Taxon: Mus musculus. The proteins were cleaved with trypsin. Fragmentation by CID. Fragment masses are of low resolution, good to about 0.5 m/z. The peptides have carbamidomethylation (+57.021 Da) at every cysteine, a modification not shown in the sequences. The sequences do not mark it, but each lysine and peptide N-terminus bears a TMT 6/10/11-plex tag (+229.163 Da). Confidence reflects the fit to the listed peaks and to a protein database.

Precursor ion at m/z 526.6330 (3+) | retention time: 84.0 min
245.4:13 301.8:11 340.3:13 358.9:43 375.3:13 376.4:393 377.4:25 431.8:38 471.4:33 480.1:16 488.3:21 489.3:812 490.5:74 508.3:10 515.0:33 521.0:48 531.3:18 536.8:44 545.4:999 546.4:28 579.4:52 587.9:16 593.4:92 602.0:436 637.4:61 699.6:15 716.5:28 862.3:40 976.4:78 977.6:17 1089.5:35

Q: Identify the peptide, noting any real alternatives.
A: EEDMLELLK, probability 95%

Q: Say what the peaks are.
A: 376.4 -> y1; 377.4 -> y1 13C; 471.4 -> y2-18; 489.3 -> y2; 545.4 -> b7(2+); 602.0 -> b8(2+); 976.4 -> b6; 977.6 -> b6 13C; 1089.5 -> b7

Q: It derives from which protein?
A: General transcription factor IIE subunit 1 (Gtf2e1, Q9D0D5), residues 45 to 53; the same sequence is also encoded elsewhere (other genes: 1).

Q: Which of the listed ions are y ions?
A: y1 and y2.